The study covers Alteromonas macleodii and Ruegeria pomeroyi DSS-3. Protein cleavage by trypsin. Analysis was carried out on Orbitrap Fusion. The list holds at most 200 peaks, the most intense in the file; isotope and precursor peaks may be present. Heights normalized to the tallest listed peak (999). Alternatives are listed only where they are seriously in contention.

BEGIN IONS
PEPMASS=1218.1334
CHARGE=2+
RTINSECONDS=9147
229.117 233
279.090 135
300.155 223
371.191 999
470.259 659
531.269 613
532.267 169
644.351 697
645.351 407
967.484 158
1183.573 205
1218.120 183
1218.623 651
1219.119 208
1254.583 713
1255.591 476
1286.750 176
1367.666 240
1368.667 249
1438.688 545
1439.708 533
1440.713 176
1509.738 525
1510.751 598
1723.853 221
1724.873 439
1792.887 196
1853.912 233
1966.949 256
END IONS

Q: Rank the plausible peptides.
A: DLAAVLETLAALAESHADLPMAGR
Probability correct: 0.99

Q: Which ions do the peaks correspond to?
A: y5 531.269 | y6 644.351 | y12 1254.583 | y13 1367.666 | y15 1509.738 | b2 229.117 | b3 300.155 | b4 371.191 | b5 470.259 | p++ 1218.120 | y6 isotope 645.351 | y12 isotope 1255.591 | y13 isotope 1368.667 | y15 isotope 1510.751

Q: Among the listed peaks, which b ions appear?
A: b2, b3, b4 and b5.

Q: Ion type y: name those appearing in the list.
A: y5, y6, y12, y13 and y15.